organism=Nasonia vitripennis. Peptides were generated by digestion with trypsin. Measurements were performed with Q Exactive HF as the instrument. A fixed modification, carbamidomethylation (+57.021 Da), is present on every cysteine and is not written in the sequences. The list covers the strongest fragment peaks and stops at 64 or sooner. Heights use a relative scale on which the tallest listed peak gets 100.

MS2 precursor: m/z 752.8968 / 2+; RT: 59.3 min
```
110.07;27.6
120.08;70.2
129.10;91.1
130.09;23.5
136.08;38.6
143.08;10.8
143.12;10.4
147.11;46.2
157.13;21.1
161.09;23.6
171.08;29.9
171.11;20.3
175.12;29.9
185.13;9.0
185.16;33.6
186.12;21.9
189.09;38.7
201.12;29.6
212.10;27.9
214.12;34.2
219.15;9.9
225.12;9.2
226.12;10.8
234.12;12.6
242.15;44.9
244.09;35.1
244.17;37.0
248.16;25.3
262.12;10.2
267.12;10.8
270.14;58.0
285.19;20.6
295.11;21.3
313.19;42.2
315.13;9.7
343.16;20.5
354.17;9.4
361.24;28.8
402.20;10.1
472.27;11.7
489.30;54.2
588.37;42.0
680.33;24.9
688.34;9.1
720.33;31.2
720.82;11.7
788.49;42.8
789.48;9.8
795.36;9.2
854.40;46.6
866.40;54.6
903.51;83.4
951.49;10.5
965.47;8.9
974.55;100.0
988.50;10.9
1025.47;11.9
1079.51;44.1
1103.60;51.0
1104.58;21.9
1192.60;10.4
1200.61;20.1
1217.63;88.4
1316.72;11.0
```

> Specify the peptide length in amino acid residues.
Peptide length = 14 residues.

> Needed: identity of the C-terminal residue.
K, that is, lysine.

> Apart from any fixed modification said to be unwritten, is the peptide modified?
No modification to report.

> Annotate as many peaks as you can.
y_1 (147.11) | y_2 (248.16) | y_3 (361.24) | y_4 (489.30) | y_5 (588.37) | y_7 (788.49) | y_8 (903.51) | y_9 (974.55) | y_10 (1103.60) | y_11 (1217.63) | b_2 (189.09) | b_4 (402.20) | y_1-H2O (129.10) | y_1-NH3 (130.09) | y_4-NH3 (472.27) | y_11-NH3 (1200.61) | b_2-H2O (171.08) | b_3-H2O (270.14) | a_2 (161.09) | int. VN-CO (186.12) | int. TV (201.12) | int. VN (214.12) | int. QL (242.15) | int. NE (244.09) | int. NEA (315.13) | int. VNE (343.16)

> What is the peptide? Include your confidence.
STVNEADSLVQLTK (99%)

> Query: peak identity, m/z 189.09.
Ion: b_2. m/z: 189.09. Corresponds to the first 2 residues (ST), charge 1+.

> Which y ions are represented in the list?
y1, y2, y3, y4, y5, y7, y8, y9, y10 and y11.

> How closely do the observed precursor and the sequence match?
The mass error is +0.7 ppm, as the calculated m/z is 752.8963.

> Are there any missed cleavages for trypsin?
No.